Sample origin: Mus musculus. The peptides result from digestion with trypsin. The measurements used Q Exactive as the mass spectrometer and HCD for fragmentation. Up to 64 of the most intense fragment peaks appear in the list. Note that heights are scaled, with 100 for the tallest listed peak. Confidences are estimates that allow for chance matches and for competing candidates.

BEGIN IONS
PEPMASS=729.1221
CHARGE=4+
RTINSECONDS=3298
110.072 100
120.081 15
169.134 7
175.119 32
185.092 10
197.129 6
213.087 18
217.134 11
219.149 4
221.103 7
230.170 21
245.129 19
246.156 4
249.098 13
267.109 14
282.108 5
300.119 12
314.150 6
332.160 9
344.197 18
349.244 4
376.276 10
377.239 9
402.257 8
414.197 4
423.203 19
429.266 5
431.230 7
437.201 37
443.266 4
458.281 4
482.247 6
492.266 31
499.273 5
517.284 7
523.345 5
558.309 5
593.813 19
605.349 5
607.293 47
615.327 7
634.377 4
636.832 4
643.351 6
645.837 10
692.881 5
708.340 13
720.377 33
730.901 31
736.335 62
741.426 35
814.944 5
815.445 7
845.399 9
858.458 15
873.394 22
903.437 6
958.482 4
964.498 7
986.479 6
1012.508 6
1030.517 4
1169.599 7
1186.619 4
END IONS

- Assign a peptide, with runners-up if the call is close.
  (tmt)-FN(deam)DEHIPDSPFVVPVASLSDDARR (confident, 99%)

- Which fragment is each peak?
  175.119 [y1+]; 402.257 [y3+]; 517.284 [y4+]; 1186.619 [y11+]; 593.813 [y11++]; 643.351 [y12++]; 692.881 [y13++]; 814.944 [y15++]; 858.458 [y16++]; 964.498 [y18++]; 377.239 [b1+]; 492.266 [b2+]; 607.293 [b3+]; 736.335 [b4+]; 873.394 [b5+]; 437.201 [b5++]; 986.479 [b6+]; 499.273 [y4-H2O+]; 1169.599 [y11-NH3+]; 349.244 [a1+]; 708.340 [a4+]; 845.399 [a5+]; 958.482 [a6+]; 169.134 [VP-CO internal]; 185.092 [SP internal]; 197.129 [VP internal]; 213.087 [PD internal]; 217.134 [PF-CO internal]; 245.129 [PF internal]; 249.098 [EH-H2O internal]; 267.109 [EH internal]; 282.108 [PDS-H2O internal]; 300.119 [PDS internal]; 314.150 [SPF-H2O internal]; 332.160 [SPF internal]; 344.197 [PFV internal]; 431.230 [SPFV internal]; 443.266 [PFVV internal]; 110.072 [immonium H]; 120.081 [immonium F]; 230.170 [tag ion]; 815.445 [y15++ M+1]

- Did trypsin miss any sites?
  After R23; 1 in total.

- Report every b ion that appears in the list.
  b1, b2, b3, b4, b5 and b6.

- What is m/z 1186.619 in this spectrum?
  m/z: 1186.619 | Ion: y11+ | Description: the last 11 residues (PVASLSDDARR), charge 1+